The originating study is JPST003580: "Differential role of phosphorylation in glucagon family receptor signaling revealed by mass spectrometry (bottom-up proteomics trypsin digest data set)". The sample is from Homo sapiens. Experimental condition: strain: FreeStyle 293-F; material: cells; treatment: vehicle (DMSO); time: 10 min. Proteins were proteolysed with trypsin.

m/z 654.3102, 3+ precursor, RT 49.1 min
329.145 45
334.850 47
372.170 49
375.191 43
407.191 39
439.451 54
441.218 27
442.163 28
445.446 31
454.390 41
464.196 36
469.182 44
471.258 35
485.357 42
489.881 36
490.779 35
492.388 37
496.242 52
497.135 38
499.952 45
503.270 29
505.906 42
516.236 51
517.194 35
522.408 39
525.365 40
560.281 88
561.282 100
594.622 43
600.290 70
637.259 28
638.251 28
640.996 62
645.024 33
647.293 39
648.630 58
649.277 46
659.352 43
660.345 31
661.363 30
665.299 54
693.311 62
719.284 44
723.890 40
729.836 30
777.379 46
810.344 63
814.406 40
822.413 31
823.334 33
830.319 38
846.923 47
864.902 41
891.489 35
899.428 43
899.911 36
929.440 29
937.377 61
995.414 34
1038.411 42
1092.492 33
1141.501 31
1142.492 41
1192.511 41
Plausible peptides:
- YPIEHGIITNWDDMEK, 90%
Mods: none | Monoisotopic mass: 1959.9037 Da | Matched intensity: 17% | Bond coverage: 7 of 15 | Order not fixed by the main ion series: P2-E4, H5-I8, M14-K16
Fragment assignments:
329.145 45 ?
334.850 47 ?
372.170 49 ?
375.191 43 ?
407.191 39 y3+
439.451 54 ?
441.218 27 ?
442.163 28 ?
445.446 31 ?
454.390 41 ?
464.196 36 ?
469.182 44 y7++
471.258 35 ?
485.357 42 ?
489.881 36 ?
490.779 35 ?
492.388 37 ?
496.242 52 ?
497.135 38 ?
499.952 45 ?
503.270 29 ?
505.906 42 ?
516.236 51 ?
517.194 35 ?
522.408 39 ?
525.365 40 ?
560.281 88 ?
561.282 100 b10-NH3++
594.622 43 ?
600.290 70 ?
637.259 28 y5+
638.251 28 ?
640.996 62 ?
645.024 33 ?
647.293 39 ?
648.630 58 p-NH3+++
649.277 46 ?
659.352 43 ?
660.345 31 ?
661.363 30 ?
665.299 54 ?
693.311 62 ?
719.284 44 ?
723.890 40 ?
729.836 30 y12++
777.379 46 ?
810.344 63 ?
814.406 40 ?
822.413 31 ?
823.334 33 y6+
830.319 38 ?
846.923 47 ?
864.902 41 ?
891.489 35 ?
899.428 43 y15++
899.911 36 ?
929.440 29 ?
937.377 61 y7+
995.414 34 ?
1038.411 42 y8+
1092.492 33 ?
1141.501 31 ?
1142.492 41 ?
1192.511 41 ?